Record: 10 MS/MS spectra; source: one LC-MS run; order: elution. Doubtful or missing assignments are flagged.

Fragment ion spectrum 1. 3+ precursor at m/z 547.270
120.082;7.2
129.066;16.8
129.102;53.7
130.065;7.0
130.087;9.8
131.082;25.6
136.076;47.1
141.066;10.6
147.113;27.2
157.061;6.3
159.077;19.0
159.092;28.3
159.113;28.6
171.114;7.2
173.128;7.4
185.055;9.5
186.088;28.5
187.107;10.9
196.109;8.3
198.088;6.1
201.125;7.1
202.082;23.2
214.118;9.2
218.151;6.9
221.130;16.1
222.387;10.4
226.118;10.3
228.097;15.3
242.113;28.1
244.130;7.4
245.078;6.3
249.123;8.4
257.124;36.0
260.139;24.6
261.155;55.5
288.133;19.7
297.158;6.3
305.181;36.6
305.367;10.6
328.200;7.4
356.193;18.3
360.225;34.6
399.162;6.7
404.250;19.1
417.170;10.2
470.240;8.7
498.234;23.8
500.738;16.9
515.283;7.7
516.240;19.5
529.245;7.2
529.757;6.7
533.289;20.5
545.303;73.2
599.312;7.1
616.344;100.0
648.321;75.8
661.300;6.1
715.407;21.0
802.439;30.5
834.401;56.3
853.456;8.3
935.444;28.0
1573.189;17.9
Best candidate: SNNTVYSASVAGQVNK isolated at M+1 (0.99)
Modified residues: none; Bond coverage: 10 of 15
Assignments:
129.066	int(AG)
129.102	y1-H2O+
130.087	y1-NH3+
131.082	y2++
136.076	immonium Y
141.066	int(SA-H2O)
147.113	y1+
159.077	int(SA)
159.113	int(SV-CO)
171.114	int(VA)
173.128	int(TV-CO)
185.055	b2-NH3+
186.088	int(GQ)
187.107	int(SV)
201.125	int(TV)
202.082	b2+
214.118	int(VN)
244.130	y2-NH3+
257.124	int(AGQ)
261.155	y2+
288.133	a3+
356.193	int(VAGQ)
360.225	y3+
399.162	b4-H2O+
417.170	b4+
498.234	b5-H2O+
516.240	b5+
545.303	y5+
599.312	y6-NH3+
616.344	y6+
661.300	b6-H2O+
715.407	y7+
802.439	y8+

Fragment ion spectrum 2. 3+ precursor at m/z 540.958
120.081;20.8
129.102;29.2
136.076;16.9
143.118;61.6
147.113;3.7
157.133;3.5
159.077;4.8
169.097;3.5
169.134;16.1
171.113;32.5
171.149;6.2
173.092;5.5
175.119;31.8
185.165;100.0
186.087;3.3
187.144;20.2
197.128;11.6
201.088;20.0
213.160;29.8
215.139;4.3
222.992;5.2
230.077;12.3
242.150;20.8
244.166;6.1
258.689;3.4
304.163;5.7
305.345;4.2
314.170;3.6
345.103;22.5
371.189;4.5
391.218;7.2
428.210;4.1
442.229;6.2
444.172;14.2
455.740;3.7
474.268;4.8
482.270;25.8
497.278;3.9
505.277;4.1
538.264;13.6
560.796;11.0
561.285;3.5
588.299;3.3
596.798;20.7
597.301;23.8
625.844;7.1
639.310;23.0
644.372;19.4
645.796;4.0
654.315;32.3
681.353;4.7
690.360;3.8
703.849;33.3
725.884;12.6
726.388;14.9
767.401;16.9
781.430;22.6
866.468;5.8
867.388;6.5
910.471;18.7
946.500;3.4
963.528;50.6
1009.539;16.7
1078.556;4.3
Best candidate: IVVDNDPVKTSFER isolated at M+2 (0.99)
Modified residues: none; Bond coverage: 11 of 13
Assignments:
120.081	immonium F
169.134	int(PV-CO)
175.119	y1+
185.165	a2+
197.128	int(PV)
213.160	b2+
230.077	int(DN)
304.163	y2+
314.170	int(VVD)
345.103	int(DND)
444.172	int(VDND)
482.270	y8++
538.264	y4+
596.798	y10++
597.301	y10++ M+1
639.310	y5+
645.796	y11-NH3++
654.315	y11++
703.849	y12++
767.401	y6+
866.468	y7+
946.500	y8-NH3+
963.528	y8+
1078.556	y9+

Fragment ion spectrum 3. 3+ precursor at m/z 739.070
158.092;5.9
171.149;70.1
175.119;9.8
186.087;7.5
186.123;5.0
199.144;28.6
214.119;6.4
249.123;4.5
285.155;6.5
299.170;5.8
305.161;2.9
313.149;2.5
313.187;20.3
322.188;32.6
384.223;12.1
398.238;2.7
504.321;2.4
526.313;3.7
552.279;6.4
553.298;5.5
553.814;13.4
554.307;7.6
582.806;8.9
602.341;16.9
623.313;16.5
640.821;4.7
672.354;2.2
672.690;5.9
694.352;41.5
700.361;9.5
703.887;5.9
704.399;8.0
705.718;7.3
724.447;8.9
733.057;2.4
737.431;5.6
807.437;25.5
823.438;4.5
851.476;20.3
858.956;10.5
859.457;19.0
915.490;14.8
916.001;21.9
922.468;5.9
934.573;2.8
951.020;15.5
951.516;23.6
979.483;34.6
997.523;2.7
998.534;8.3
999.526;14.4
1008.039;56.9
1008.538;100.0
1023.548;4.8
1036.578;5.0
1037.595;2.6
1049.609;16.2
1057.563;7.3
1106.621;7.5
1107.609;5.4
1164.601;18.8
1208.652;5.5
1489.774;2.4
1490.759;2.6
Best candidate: VVNALARPIDGKGDIAATEFR isolated at M+2 (0.99)
Modified residues: none; Bond coverage: 18 of 20
Assignments:
158.092	y1-NH3+
171.149	a2+
175.119	y1+
186.087	int(NA)
186.123	int(GK)
199.144	b2+
214.119	int(VN)
285.155	int(VNA)
299.170	int(NAL)
305.161	y2-NH3+
313.187	b3+
322.188	y2+
384.223	b4+
398.238	int(VNAL)
552.279	y4+
553.814	b11++
582.806	y11++
623.313	y5+
694.352	y6+
703.887	b14++
724.447	b7+
807.437	y7+
823.438	y15++
858.956	y16++
859.457	y16++ M+1
915.490	y17++
922.468	y8+
934.573	b9+
951.020	y18++
951.516	y18++ M+1
979.483	y9+
999.526	y19-NH3++
1008.039	y19++
1008.538	y19++ M+1
1049.609	b10+
1057.563	y20++
1106.621	b11+
1164.601	y11+
1489.774	y14+

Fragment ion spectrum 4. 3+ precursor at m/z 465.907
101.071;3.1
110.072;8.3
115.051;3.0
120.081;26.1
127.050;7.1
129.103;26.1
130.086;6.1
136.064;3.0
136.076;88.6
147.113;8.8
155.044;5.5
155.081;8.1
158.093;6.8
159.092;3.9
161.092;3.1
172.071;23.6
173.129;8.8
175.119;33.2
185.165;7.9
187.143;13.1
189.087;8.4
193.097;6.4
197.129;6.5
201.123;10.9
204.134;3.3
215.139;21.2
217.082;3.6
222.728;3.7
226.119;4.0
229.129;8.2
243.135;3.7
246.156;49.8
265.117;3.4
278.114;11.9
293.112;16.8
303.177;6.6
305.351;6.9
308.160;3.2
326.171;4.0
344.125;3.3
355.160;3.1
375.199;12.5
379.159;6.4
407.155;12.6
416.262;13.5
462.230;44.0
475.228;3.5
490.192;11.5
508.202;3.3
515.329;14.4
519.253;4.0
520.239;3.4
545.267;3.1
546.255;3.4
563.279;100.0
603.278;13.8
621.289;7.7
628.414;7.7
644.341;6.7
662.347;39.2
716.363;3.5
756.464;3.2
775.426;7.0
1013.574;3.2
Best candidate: GGYEITIVTSEAR (0.99)
Modified residues: none; Bond coverage: 11 of 12
Assignments:
115.051	b2+
136.076	immonium Y
158.093	y1-NH3+
161.092	int(TS-CO)
173.129	int(VT-CO)
175.119	y1+
187.143	int(IT-CO)
189.087	int(TS)
197.129	int(IT-H2O)
201.123	int(VT)
215.139	int(IT)
217.082	int(SE)
229.129	y2-NH3+
243.135	int(EI)
246.156	y2+
265.117	int(YE-CO)
278.114	b3+
293.112	int(YE)
375.199	y3+
379.159	a4+
407.155	b4+
462.230	y4+
520.239	b5+
545.267	y5-H2O+
546.255	y5-NH3+
563.279	y5+
603.278	b6-H2O+
621.289	b6+
644.341	y6-H2O+
662.347	y6+
716.363	b7-H2O+
775.426	y7+

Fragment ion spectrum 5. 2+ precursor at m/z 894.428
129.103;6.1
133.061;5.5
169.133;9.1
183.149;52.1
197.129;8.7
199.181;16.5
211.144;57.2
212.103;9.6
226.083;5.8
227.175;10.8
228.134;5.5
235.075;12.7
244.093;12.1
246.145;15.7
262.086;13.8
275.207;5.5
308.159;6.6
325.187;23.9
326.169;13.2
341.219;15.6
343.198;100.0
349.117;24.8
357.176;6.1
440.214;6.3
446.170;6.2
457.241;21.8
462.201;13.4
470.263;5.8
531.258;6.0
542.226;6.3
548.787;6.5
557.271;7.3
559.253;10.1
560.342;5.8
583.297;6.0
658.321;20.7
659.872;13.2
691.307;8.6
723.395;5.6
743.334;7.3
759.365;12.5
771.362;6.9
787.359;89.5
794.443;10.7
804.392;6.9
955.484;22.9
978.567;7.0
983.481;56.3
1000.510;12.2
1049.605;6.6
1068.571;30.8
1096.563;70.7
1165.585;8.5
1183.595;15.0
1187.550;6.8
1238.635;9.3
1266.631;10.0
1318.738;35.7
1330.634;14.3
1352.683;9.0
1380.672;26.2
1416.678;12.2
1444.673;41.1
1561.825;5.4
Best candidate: GIDRDTEPVLSM[Oxidation]NPLN isolated at M+1 (0.99)
Modified residues: oxidation on M12; Bond coverage: 10 of 15
Assignments:
133.061	y1+
169.133	int(PV-CO)
183.149	int(PL-CO)
197.129	int(PV)
211.144	int(PL)
212.103	int(NP)
228.134	y2-H2O+
235.075	int(SM[Oxidation])
246.145	y2+
262.086	int(M[Oxidation]N)
325.187	y3-H2O+
326.169	y3-NH3+
343.198	y3+
349.117	int(SM[Oxidation]N)
440.214	y4-NH3+
446.170	int(SM[Oxidation]NP)
457.241	y4+
462.201	int(LSM[Oxidation]N)
548.787	b10++
557.271	b5+
583.297	b11-H2O++
658.321	b6+
691.307	y6+
759.365	a7+
771.362	b14++
787.359	b7+
804.392	y7+
955.484	a9+
983.481	b9+
1000.510	y9+
1068.571	a10+
1096.563	b10+
1165.585	b11-H2O+
1183.595	b11+
1266.631	b12-CH4SO+
1330.634	b12+
1380.672	b13-CH4SO+
1416.678	a13+
1444.673	b13+

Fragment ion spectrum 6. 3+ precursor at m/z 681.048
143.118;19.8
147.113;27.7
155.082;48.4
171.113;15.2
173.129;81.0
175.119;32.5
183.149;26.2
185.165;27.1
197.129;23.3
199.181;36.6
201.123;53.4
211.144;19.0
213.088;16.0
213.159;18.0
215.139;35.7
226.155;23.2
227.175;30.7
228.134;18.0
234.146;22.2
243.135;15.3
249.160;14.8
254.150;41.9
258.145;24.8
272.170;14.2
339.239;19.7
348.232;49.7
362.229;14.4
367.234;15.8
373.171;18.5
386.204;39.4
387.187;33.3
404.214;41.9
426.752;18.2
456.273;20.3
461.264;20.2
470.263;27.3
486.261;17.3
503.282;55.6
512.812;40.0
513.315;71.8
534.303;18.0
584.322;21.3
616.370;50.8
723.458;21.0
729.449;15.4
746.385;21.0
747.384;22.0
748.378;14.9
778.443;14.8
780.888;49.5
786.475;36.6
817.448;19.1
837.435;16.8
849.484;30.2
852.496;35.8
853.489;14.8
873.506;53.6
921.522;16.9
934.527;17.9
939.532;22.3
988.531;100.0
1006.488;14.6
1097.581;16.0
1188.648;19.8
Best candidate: LRKDPLESIDSGLLVQEK isolated at M+1 (0.99)
Modified residues: none; Bond coverage: 12 of 17
Assignments:
143.118	int(GL-CO)
147.113	y1+
171.113	int(GL)
173.129	int(SI-CO)
183.149	int(PL-CO)
185.165	int(LV-CO)
199.181	int(LL-CO)
201.123	int(SI)
211.144	int(PL)
213.088	int(DP)
213.159	int(LV)
215.139	int(LE-CO)
227.175	int(LL)
228.134	int(VQ)
243.135	int(LE)
258.145	y2-H2O+
362.229	b6++
373.171	int(IDSG)
386.204	y3-H2O+
387.187	y3-NH3+
404.214	y3+
426.752	b7++
461.264	b8-H2O++
470.263	b8++
486.261	y4-NH3+
503.282	y4+
513.315	b4+
584.322	b10++
616.370	y5+
723.458	b6+
729.449	y6+
786.475	y7+
852.496	b7+
873.506	y8+
921.522	b8-H2O+
939.532	b8+
988.531	y9+
1188.648	y11+

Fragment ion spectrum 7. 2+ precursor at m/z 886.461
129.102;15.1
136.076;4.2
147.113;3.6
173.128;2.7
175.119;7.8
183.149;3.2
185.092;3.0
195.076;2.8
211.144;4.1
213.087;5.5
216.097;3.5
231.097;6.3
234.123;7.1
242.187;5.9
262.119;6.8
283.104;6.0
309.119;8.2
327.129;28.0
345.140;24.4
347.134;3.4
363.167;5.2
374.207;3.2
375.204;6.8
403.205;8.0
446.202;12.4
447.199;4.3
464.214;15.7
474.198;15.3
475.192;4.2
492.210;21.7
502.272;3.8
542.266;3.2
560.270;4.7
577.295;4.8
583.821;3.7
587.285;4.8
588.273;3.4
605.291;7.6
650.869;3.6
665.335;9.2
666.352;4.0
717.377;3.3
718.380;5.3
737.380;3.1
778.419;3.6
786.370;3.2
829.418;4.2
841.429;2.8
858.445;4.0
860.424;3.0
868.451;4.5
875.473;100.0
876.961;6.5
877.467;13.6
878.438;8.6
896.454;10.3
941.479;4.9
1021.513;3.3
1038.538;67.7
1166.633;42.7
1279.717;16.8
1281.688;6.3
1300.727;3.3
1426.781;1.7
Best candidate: ETNFLKYPIYVGGNR isolated at M+1 (0.99)
Modified residues: none; Bond coverage: 11 of 14
Assignments:
136.076	immonium Y
175.119	y1+
183.149	int(PI-CO)
211.144	int(PI)
213.087	b2-H2O+
216.097	int(TN)
231.097	b2+
234.123	int(NF-CO)
242.187	int(LK)
262.119	int(NF)
327.129	b3-H2O+
345.140	b3+
363.167	int(TNF)
374.207	int(YPI)
375.204	int(NFL)
403.205	y4+
464.214	a4+
474.198	b4-H2O+
492.210	b4+
502.272	y5+
577.295	a5+
583.821	y10++
587.285	b5-H2O+
605.291	b5+
665.335	y6+
778.419	y7+
858.445	y8-NH3+
868.451	a7+
875.473	y8+
876.961	precursor-H2O++
877.467	precursor-H2O++ M+1
878.438	b7-H2O+
896.454	b7+
1021.513	y9-NH3+
1038.538	y9+
1166.633	y10+
1279.717	y11+
1426.781	y12+

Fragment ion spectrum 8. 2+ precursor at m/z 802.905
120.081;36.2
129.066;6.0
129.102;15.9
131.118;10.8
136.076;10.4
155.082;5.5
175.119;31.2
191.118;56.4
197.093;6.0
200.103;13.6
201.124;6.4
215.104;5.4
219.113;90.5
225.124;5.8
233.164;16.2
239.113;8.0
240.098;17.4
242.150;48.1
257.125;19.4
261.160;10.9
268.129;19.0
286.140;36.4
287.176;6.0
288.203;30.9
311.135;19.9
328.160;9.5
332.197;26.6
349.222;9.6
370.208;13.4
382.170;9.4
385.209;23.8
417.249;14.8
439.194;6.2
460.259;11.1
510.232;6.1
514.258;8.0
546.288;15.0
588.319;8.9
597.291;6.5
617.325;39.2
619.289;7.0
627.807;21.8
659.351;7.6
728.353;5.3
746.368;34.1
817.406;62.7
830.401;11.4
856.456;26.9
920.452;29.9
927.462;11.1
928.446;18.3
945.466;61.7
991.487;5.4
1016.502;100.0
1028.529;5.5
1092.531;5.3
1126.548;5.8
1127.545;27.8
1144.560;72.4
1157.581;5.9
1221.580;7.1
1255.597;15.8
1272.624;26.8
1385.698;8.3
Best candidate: AFLQQAQAEAEEIR isolated at M+1 (0.99)
Modified residues: none; Bond coverage: 12 of 13
Assignments:
120.081	immonium F
175.119	y1+
191.118	a2+
200.103	int(QA)
219.113	b2+
233.164	int(FL-CO)
242.150	int(LQ)
257.125	int(QQ)
261.160	int(FL)
288.203	y2+
328.160	int(QQA)
332.197	b3+
370.208	int(LQQ)
417.249	y3+
460.259	b4+
546.288	y4+
588.319	b5+
617.325	y5+
627.807	y11-H2O++
659.351	b6+
728.353	y6-H2O+
746.368	y6+
817.406	y7+
927.462	y8-H2O+
928.446	y8-NH3+
945.466	y8+
1016.502	y9+
1126.548	y10-H2O+
1127.545	y10-H2O+ M+1
1144.560	y10+
1255.597	y11-NH3+
1272.624	y11+
1385.698	y12+

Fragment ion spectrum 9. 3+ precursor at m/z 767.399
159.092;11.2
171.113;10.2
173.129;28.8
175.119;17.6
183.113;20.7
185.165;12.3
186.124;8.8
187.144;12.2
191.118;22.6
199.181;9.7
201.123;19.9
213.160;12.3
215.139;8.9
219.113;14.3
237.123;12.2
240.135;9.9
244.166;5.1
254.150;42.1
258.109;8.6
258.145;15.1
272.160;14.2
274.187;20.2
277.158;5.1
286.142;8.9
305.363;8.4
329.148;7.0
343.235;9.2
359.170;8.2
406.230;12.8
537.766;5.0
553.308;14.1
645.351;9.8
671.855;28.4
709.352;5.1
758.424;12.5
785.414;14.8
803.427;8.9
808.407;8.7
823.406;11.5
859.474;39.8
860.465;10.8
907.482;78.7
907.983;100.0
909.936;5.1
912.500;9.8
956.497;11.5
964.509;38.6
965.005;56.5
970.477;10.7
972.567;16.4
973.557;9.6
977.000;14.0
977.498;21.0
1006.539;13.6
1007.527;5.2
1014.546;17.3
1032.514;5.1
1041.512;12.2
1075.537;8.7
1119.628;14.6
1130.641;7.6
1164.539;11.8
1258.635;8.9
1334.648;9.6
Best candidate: GVSHITGGNFAQSAITINGWLR isolated at M+1 (0.60); else GVSHITGGNFAQ[Deamidated]SAITINGWLR (0.30)
Assignments, taking the likeliest candidate:
159.092	immonium W
175.119	y1+
645.351	y5+
709.352	b8+
758.424	y6+
823.406	b9+
859.474	y7+
970.477	b10+
972.567	y8+
1041.512	b11+
1130.641	y10+

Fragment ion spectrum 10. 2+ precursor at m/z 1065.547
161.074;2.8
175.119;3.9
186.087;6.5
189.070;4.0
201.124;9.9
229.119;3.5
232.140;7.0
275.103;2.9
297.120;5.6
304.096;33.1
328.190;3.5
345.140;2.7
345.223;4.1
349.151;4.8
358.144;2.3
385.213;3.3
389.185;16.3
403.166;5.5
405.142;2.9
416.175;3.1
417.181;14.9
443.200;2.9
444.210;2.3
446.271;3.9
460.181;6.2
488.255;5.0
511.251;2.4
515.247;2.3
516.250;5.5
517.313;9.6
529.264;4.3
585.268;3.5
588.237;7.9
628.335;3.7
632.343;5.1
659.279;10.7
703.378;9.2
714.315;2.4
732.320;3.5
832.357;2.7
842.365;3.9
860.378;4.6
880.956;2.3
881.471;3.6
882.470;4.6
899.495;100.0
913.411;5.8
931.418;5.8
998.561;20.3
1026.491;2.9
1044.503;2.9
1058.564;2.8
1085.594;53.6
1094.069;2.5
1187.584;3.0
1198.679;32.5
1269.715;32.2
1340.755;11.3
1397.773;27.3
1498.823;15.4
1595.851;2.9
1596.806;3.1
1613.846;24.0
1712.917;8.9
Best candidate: GMDIVDTGAALSVPVGEATLGR isolated at M+1 (0.99)
Modified residues: none; Bond coverage: 18 of 21
Assignments:
161.074	a2+
175.119	y1+
189.070	b2+
201.124	int(LS)
229.119	int(DI)
232.140	y2+
304.096	b3+
345.140	int(DTGA)
345.223	y3+
389.185	a4+
417.181	b4+
446.271	y4+
488.255	a5+
516.250	b5+
517.313	y5+
628.335	y6-H2O+
703.378	y7+
714.315	b7-H2O+
732.320	b7+
842.365	b9-H2O+
860.378	b9+
882.470	y9-NH3+
899.495	y9+
913.411	b10-H2O+
931.418	b10+
998.561	y10+
1026.491	b11-H2O+
1044.503	b11+
1085.594	y11+
1198.679	y12+
1269.715	y13+
1340.755	y14+
1397.773	y15+
1498.823	y16+
1595.851	y17-H2O+
1613.846	y17+
1712.917	y18+

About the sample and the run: The peptides result from digestion with trypsin. Which instrument and fragmentation? Q Exactive HF and HCD.